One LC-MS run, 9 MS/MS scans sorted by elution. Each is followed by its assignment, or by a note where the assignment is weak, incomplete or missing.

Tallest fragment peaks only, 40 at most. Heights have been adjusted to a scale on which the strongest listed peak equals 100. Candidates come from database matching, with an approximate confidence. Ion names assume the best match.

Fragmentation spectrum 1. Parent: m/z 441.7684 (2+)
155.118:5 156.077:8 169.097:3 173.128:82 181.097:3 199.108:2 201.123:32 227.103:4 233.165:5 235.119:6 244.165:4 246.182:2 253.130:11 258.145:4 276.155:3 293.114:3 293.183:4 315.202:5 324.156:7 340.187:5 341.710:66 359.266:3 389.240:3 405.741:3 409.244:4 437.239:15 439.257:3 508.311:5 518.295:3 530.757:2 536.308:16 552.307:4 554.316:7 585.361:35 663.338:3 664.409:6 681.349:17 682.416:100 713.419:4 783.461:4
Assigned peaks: 173.128 (a2), 181.097 (int(TP-H2O)), 199.108 (int(TP)), 201.123 (b2), 227.103 (int(PE)), 246.182 (y2), 293.183 (y5++), 324.156 (int(PPE)), 340.187 (int(PEI)), 341.710 (y6++), 359.266 (y3), 437.239 (int(PPEI)), 439.257 (int(PEIV)), 536.308 (int(PPEIV)), 585.361 (y5), 664.409 (y6-H2O), 682.416 (y6), 783.461 (y7)
Ranking:
1. VTPPEIVK (0.99)
Calculated mass: 881.5222 Da; Error: +0.0 ppm; Observed mass: 881.522 Da

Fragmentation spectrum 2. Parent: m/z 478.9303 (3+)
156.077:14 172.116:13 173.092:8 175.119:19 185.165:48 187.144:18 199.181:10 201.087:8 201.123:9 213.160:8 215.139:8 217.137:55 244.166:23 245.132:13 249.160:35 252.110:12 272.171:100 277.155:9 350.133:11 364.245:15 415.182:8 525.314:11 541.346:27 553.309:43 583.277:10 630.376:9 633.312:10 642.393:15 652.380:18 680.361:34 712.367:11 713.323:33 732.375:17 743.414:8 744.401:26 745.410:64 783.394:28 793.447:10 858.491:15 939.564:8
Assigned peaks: 244.166 (y2), 277.155 (b5++), 525.314 (a5), 553.309 (b5), 652.380 (b6), 712.367 (y6), 783.394 (y7)
Ranking:
1. VREPAVAGTFYPK (0.90)
Calculated mass: 1433.7667 Da; Error: +1.7 ppm; Observed mass: 1433.769 Da

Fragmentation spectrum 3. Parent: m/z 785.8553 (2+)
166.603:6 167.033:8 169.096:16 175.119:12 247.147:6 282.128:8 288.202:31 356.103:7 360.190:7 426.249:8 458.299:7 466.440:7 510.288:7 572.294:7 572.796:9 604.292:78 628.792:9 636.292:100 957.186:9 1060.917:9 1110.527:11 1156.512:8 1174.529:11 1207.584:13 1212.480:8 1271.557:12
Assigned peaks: 169.096 (b2), 175.119 (y1), 282.128 (b3-H2O), 426.249 (y4), 604.292 (y11-CH4SO++), 636.292 (y11++), 1110.527 (y10-CH4SO), 1156.512 (y10-H2O), 1174.529 (y10), 1207.584 (y11-CH4SO), 1271.557 (y11)
Ranking:
1. APMPPIDM[+15.9949]EM[+15.9949]PPGR (0.90)
Calculated mass: 1569.6990 Da; Error: -1.9 ppm; Observed mass: 1569.696 Da

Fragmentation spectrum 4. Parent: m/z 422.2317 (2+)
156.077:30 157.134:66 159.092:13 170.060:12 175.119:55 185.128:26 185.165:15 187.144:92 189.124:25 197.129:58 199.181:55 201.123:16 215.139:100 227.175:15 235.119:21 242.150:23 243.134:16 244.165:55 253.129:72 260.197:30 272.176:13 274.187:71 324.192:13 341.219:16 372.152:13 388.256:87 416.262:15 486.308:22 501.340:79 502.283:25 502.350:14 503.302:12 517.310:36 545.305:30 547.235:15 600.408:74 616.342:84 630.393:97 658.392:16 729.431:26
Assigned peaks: 189.124 (y2), 242.150 (y3-H2O)
Ranking:
1. VNEQLAGI (0.60)
Observed mass: 842.449 Da

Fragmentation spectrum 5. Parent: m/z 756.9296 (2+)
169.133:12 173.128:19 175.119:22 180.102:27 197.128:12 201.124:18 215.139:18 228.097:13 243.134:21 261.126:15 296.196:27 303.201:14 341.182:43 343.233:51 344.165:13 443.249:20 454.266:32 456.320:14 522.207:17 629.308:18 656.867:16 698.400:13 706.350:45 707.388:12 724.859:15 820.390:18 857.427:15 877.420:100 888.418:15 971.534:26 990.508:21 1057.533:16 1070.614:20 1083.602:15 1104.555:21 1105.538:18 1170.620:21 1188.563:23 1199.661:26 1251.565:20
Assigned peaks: 173.128 (a2), 201.124 (b2), 296.196 (b3-H2O), 343.233 (y3), 443.249 (b4), 456.320 (y4), 656.867 (y11++), 698.400 (y12-H2O++), 707.388 (y12++), 971.534 (y8), 1057.533 (b9), 1070.614 (y9), 1170.620 (b10), 1199.661 (y10)
Ranking:
1. VTIEVEEEKIPVK (0.99)
Calculated mass: 1511.8447 Da; Error: -0.0 ppm; Observed mass: 1511.845 Da
Further peaks fit a co-eluting peptide: IM[+15.9949]M[+15.9949]NIGNPESAFR, 2+, precursor 756.35. Ions: 175.119 (y1), 261.126 (b2), 522.207 (b4), 706.350 (y6), 820.390 (y7), 877.420 (y8)

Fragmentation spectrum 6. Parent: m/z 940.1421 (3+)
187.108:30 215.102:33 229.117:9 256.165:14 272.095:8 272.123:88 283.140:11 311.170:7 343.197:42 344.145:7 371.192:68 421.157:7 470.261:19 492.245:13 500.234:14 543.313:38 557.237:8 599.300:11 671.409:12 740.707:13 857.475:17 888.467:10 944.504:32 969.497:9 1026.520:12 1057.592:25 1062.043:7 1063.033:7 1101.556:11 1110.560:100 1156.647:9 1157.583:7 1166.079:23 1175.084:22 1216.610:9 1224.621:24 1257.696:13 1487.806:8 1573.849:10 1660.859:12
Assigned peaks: 187.108 (a2), 215.102 (b2), 229.117 (int(VE)), 256.165 (int(VGV)), 272.123 (b3), 283.140 (int(PAN)), 343.197 (a4), 371.192 (b4), 470.261 (b5), 543.313 (y5), 599.300 (b6), 671.409 (y6), 857.475 (y8), 944.504 (y9), 969.497 (y18++), 1026.520 (y19++), 1057.592 (y10), 1062.043 (y20++), 1101.556 (y21-H2O++), 1110.560 (y21++), 1156.647 (y11), 1166.079 (y22-H2O++), 1175.084 (y22++), 1224.621 (y23++), 1257.696 (y12), 1573.849 (y15), 1660.859 (y16)
Ranking:
1. DVGVVEPANYNSSTQTVISGEKPAVEK (0.99)
Calculated mass: 2817.4032 Da; Error: +0.4 ppm; Observed mass: 2817.404 Da

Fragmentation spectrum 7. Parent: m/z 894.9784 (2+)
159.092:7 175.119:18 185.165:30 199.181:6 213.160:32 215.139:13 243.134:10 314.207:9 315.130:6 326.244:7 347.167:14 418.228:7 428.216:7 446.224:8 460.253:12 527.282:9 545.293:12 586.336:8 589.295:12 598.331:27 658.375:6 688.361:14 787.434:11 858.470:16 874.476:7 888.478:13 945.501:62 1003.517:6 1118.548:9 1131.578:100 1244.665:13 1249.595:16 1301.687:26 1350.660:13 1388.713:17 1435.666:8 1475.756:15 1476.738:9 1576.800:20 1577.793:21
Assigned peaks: 159.092 (imm W), 175.119 (y1), 185.165 (a2), 213.160 (b2), 215.139 (int(IT)), 243.134 (int(EI)), 314.207 (b3), 347.167 (y3), 460.253 (y4), 527.282 (b6-H2O), 545.293 (b6), 589.295 (y5), 658.375 (b7), 688.361 (y6), 787.434 (y7), 888.478 (y8), 945.501 (y9), 1131.578 (y10), 1244.665 (y11), 1301.687 (y12), 1388.713 (y13), 1475.756 (y14), 1576.800 (y15), 1577.793 (y15 M+1)
Ranking:
1. VITSSGIWGTVVEIGDR (0.99)
Calculated mass: 1787.9418 Da; Error: +0.3 ppm; Observed mass: 1787.942 Da

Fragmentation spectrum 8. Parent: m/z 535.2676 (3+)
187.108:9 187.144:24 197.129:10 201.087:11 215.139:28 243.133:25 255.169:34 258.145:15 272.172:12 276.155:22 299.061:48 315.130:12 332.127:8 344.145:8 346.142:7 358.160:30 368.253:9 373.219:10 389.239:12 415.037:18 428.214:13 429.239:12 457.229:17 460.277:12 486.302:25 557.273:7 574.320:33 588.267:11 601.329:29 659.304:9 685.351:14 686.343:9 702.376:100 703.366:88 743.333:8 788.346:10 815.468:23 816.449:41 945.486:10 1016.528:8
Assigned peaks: 201.087 (int(AE)), 215.139 (a2), 243.133 (b2), 258.145 (y2-H2O), 276.155 (y2), 315.130 (int(ENA)), 332.127 (int(MAE)), 344.145 (int(EDV)), 346.142 (int(DVM)), 358.160 (b3), 389.239 (y3), 428.214 (int(IENA)), 457.229 (b4), 460.277 (y4), 574.320 (y5), 588.267 (b5), 659.304 (b6), 685.351 (y6-H2O), 686.343 (y6-NH3), 703.366 (y6), 788.346 (b7), 816.449 (y7), 945.486 (y8), 1016.528 (y9)
Ranking:
1. LEDVMAEIENAIEK (0.99)
Calculated mass: 1602.7811 Da; Error: -0.1 ppm; Observed mass: 1602.781 Da

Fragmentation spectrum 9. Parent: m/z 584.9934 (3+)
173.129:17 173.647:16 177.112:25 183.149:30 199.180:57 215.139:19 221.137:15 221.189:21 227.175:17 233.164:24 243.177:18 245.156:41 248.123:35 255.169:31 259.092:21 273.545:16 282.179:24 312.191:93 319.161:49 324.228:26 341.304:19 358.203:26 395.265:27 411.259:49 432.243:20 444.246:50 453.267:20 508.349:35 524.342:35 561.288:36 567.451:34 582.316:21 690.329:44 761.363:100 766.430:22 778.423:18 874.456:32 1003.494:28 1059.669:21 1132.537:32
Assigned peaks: 199.180 (a2), 227.175 (b2), 282.179 (int(IAP)), 319.161 (y3), 324.228 (int(PII)), 395.265 (b4), 432.243 (y4), 453.267 (int(PIIE)), 508.349 (b5), 561.288 (y5), 582.316 (int(PIIEE)), 690.329 (y6), 761.363 (y7), 874.456 (y8), 1003.494 (y9), 1132.537 (y10)
Ranking:
1. IIAPIIEEIAEELGDK (0.99)
Calculated mass: 1751.9557 Da; Error: +1.5 ppm; Observed mass: 1751.958 Da

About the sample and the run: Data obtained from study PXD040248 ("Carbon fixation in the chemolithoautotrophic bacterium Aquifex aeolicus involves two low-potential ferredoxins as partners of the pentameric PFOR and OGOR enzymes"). Origin (species): Aquifex aeolicus. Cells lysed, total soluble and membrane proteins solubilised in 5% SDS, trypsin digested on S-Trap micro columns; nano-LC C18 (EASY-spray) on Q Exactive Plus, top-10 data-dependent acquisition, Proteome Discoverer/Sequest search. Recorded for this sample: strain: VF5; material: cells; medium: SME mineral medium with thiosulfate under H2/CO2; time: late exponential phase; extract: total protein extract (5% SDS), S-Trap digestion. Digested with trypsin. The data were collected using HCD fragmentation.